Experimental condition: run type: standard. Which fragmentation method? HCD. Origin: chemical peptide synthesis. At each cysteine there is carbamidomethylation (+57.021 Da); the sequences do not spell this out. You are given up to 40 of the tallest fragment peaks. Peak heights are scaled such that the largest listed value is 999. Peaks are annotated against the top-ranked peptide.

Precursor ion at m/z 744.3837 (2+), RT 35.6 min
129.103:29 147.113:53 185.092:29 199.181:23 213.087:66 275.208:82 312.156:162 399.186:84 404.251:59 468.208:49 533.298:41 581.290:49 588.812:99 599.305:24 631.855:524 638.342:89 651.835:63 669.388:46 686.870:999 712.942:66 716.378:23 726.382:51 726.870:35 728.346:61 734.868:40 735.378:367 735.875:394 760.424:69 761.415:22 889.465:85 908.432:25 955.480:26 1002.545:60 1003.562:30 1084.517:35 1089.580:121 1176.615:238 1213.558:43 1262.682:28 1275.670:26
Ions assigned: 147.113 [y(1)] | 275.208 [y(2)] | 404.251 [y(3)] | 533.298 [y(4)] | 760.424 [y(6)] | 889.465 [y(7)] | 1002.545 [y(8)] | 1089.580 [y(9)] | 1176.615 [y(10)] | 588.812 [y(10)^2] | 1275.670 [y(11)] | 638.342 [y(11)^2] | 686.870 [y(12)^2] | 213.087 [b(2)] | 312.156 [b(3)] | 399.186 [b(4)] | 599.305 [b(6)] | 728.346 [b(7)] | 955.480 [b(9)] | 1084.517 [b(10)] | 1213.558 [b(11)] | 129.103 [y(1)-H2O] | 468.208 [b(5)-H2O] | 581.290 [b(6)-H2O] | 185.092 [a(2)] | 735.378 [parent-H2O^2] | 735.875 [parent-NH3^2]
Proposed peptide: DPVSSLENLEEKK - confident, 99%
Explained intensity: 78%
Bond coverage: 11 of 12
Measured neutral mass: 1486.753 Da
Order taken from the database: N8-L9